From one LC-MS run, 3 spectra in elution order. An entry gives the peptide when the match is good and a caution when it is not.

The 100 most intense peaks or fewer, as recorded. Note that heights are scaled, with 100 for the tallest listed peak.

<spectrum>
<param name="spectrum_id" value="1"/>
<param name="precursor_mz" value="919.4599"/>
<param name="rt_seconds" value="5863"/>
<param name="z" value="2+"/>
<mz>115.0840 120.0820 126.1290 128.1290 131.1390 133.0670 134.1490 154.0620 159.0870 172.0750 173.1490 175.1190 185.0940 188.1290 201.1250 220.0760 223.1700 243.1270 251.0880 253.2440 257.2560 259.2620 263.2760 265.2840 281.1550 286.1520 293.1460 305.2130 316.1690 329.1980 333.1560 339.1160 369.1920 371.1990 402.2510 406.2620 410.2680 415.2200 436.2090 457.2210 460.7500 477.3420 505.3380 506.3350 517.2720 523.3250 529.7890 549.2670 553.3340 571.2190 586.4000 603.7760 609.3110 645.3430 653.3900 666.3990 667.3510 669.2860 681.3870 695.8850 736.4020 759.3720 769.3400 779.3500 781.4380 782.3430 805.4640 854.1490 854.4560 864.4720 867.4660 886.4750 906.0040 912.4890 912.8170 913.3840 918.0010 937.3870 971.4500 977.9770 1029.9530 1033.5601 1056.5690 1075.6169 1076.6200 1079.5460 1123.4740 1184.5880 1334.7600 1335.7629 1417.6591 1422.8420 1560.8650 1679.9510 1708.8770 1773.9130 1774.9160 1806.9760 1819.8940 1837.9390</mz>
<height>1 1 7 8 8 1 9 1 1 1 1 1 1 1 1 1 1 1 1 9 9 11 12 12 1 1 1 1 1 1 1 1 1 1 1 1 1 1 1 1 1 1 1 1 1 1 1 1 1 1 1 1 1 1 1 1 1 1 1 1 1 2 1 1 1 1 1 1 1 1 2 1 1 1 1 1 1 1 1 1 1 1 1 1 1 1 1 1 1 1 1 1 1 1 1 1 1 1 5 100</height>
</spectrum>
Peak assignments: 175.1190 [y1]; 402.2510 [y3]; 517.2720 [y4]; 645.3430 [y5]; 759.3720 [y6]; 971.4500 [y8]; 406.2620 [b1]; 553.3340 [b2]; 681.3870 [b3]; 867.4660 [b4]; 1079.5460 [b6]; 286.1520 [y2-NH3]; 653.3900 [a3]; 120.0820 [immonium F]; 305.2130 [intact tag]; 126.1290 [tag reporter]; 128.1290 [tag reporter]; 131.1390 [tag reporter]; 134.1490 [tag reporter]
Top candidate: [TMTpro]-TFQWPDNQDVQR (very likely, 90%)
Mods: a TMTpro tag on the N-terminus | Precursor neutral mass: 1836.905 Da

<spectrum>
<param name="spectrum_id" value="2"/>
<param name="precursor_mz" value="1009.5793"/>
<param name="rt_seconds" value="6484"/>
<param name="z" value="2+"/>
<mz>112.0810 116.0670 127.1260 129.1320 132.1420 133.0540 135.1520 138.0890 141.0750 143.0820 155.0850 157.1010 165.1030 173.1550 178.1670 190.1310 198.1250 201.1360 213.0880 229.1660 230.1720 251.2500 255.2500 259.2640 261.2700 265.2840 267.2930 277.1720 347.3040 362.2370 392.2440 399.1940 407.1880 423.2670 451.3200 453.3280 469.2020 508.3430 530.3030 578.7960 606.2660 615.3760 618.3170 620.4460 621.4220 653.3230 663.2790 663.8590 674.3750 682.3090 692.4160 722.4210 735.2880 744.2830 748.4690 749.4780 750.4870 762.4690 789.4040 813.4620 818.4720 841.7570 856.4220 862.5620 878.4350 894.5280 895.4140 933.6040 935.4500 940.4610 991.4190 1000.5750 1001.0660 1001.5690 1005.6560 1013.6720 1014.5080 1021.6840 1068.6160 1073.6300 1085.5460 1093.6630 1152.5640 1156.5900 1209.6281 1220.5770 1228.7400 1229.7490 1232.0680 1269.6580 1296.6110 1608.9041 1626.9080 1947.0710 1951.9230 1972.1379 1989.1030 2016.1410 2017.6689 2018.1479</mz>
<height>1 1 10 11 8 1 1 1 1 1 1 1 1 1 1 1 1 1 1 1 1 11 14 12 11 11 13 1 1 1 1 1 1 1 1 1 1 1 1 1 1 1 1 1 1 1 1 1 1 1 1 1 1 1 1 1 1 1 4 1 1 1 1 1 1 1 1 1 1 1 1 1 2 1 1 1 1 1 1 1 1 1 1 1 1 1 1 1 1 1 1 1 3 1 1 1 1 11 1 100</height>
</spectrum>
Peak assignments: 451.3200 [y1]; 508.3430 [y2]; 621.4220 [y3]; 749.4780 [y5]; 862.5620 [y6]; 933.6040 [y7]; 1229.7490 [y10]; 615.3760 [y10^2]; 1626.9080 [y14]; 392.2440 [b1]; 674.3750 [b4]; 789.4040 [b5]; 1014.5080 [b7]; 1085.5460 [b8]; 1156.5900 [b9]; 1269.6580 [b10]; 1608.9041 [y14-H2O]; 1000.5750 [p-H2O^2]; 1001.0660 [p-NH3^2]; 2018.1479 [p]; 127.1260 [tag reporter]; 129.1320 [tag reporter]; 132.1420 [tag reporter]; 135.1520 [tag reporter]; 750.4870 [y5 isotope]; 1001.5690 [p-NH3^2 isotope]
Top candidate: [TMTpro]-SPGQDPQAALGALGK[TMTpro] (toss-up, 60%)
Precursor neutral mass: 2017.144 Da

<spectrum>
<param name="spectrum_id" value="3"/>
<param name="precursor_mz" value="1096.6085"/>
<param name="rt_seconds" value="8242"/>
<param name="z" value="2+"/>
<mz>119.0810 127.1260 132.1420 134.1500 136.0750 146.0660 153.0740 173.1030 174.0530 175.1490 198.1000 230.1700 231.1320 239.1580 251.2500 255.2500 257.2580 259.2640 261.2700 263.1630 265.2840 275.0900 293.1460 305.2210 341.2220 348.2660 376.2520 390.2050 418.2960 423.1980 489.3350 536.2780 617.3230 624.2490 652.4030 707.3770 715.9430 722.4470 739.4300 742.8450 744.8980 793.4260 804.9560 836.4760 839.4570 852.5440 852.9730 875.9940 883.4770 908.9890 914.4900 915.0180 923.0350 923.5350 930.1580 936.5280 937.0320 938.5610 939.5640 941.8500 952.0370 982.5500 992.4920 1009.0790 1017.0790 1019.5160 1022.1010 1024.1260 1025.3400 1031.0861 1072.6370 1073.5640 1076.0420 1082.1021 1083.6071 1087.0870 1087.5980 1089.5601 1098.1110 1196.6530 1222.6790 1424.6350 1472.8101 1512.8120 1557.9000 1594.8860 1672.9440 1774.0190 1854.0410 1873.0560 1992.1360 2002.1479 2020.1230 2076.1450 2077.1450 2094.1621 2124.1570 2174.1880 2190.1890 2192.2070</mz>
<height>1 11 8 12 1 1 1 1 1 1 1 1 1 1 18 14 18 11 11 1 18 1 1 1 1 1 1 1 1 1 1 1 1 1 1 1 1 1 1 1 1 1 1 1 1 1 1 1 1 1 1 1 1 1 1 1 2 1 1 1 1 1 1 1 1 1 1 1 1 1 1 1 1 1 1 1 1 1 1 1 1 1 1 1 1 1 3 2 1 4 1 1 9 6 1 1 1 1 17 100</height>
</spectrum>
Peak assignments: 1196.6530 [y8]; 908.9890 [y14^2]; 376.2520 [b1]; 489.3350 [b2]; 652.4030 [b3]; 739.4300 [b4]; 1557.9000 [b9]; 1672.9440 [b10]; 1873.0560 [b12]; 937.0320 [b12^2]; 2020.1230 [b13]; 1992.1360 [a13]; 2192.2070 [p]; 136.0750 [immonium Y]; 127.1260 [tag reporter]; 132.1420 [tag reporter]; 134.1500 [tag reporter]
Top candidate: [TMTpro]-ALYSLGSK[TMTpro]EDTVFGP (very likely, 90%)
Mods: a TMTpro tag on the N-terminus and a TMTpro tag on K8 | Precursor neutral mass: 2191.202 Da

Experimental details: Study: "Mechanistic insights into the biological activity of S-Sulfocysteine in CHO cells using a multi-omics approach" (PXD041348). Sample source (organism): Cricetulus griseus. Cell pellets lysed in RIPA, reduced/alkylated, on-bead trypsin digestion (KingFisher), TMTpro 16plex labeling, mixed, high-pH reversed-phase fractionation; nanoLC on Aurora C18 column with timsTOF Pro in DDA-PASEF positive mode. Sample conditions: run type: fraction series; strain: CHO-K1 GS; material: cells; extract: tryptic peptides, high pH reversed-phase fraction; fraction: fraction 3. Peptides were generated by digestion with trypsin. Mass spectrometer used: timsTOF Pro.